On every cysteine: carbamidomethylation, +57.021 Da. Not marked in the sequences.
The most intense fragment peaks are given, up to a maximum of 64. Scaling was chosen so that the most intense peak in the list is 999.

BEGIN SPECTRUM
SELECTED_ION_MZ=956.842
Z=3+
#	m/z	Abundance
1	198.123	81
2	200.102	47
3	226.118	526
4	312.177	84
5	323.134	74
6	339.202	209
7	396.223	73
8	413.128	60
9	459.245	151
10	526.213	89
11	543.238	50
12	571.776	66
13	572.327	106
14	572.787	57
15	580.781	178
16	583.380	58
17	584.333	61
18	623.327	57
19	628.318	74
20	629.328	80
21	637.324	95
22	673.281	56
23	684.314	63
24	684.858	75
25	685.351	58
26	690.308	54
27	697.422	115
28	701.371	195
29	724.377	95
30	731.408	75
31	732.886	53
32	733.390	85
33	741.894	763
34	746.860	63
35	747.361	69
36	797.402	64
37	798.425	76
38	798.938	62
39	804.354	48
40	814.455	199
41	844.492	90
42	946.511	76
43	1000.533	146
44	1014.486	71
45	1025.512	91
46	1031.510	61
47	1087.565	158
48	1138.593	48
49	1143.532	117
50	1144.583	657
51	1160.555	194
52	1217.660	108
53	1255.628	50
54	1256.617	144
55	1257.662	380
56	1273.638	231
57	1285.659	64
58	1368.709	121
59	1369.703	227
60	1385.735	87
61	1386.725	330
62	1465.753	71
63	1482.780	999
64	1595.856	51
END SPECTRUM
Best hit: unassigned

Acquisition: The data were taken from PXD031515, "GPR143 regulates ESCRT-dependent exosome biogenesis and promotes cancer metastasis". Sample from Homo sapiens. Exosome lysates or anti-FLAG immunoprecipitates separated by SDS-PAGE, Coomassie-stained, gel slices in-gel trypsin digested; nano C18 reverse-phase 120 min gradient on Q Exactive Plus, top-15 HCD data-dependent acquisition.